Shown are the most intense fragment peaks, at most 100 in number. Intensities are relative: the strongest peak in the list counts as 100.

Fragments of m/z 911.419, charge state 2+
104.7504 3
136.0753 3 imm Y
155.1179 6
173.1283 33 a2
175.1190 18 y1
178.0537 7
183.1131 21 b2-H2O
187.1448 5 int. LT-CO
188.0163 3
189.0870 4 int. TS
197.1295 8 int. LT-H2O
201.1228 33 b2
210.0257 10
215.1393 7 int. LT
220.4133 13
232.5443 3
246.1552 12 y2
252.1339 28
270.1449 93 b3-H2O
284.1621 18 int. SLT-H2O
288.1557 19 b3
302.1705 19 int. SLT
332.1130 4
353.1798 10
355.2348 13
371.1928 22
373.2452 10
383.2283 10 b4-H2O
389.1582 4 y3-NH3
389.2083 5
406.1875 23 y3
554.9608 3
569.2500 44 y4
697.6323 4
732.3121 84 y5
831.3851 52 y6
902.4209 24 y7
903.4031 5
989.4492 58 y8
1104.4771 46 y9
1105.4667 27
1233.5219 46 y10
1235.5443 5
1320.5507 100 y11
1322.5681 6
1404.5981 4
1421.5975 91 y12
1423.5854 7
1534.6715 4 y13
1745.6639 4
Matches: {"LSSLTSEDSAVYYC[Carbamidomethyl]AR": "99%"}
PTMs: carbamidomethylation on C14
Monoisotopic mass: 1820.8251 Da
Matched intensity: 81%
Bonds covered: 14 of 15
Measured neutral mass: 1820.823 Da

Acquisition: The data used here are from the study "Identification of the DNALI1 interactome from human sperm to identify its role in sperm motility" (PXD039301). The sample was prepared from Homo sapiens. Experimental condition: material: sperm; treatment: IgG control immunoprecipitation; extract: immunoprecipitate, in-gel digest. Cleaved with trypsin. Data were collected on Orbitrap Fusion. Charge deconvolution was applied to those fragments whose charge was readable.